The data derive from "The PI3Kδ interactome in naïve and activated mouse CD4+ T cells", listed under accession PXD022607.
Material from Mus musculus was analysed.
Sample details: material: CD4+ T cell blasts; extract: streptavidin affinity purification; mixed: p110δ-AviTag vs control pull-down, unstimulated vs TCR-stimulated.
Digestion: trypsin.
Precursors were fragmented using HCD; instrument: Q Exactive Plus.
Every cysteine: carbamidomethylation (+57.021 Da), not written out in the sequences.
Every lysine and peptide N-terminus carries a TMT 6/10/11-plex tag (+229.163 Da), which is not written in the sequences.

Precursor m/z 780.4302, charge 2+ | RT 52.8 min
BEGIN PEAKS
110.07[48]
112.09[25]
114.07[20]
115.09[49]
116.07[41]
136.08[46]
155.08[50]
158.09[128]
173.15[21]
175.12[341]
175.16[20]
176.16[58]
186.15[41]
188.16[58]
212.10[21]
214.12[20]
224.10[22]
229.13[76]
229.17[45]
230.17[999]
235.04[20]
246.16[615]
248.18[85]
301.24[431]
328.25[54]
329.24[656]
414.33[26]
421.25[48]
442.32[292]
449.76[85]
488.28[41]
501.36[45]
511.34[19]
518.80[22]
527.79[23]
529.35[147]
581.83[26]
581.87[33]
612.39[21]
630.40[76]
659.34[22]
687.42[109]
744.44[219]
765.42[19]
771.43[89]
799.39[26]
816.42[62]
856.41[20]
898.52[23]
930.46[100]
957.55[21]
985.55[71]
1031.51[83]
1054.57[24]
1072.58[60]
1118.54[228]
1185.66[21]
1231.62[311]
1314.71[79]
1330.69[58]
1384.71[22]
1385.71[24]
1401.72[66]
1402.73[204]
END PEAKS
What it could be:
1. VLSTGGPGSSLEAR (confident, 99%)
Mods: only the fixed ones
Monoisotopic mass: 1558.8518 Da
Precursor error: -3.8 ppm
Protein match: Protein Wiz (Wiz, O88286)
Protein's organism: Mus musculus
Precursor neutral mass: 1558.846 Da
Stretches of unproven order: P7-G8
Peak labels:
230.17: intact tag
329.24: b1
246.16: y2
301.24: a1
175.12: y1
1231.62: y13
442.32: b2
1118.54: y12
744.44: b6
529.35: b3
158.09: y1-NH3
687.42: b5
930.46: y10
771.43: p-H2O++
1031.51: y11
1314.71: b12
229.13: y2-NH3
630.40: b4
985.55: b9
816.42: y8
1072.58: b10
155.08: internal GP
501.36: a3
488.28: y4
799.39: y8-NH3
414.33: a2
112.09: imm(R-NH3)
1054.57: b10-H2O
898.52: b8
1185.66: b11
212.10: internal GGP
612.39: b4-H2O
957.55: a9
856.41: y9-NH3
511.34: b3-H2O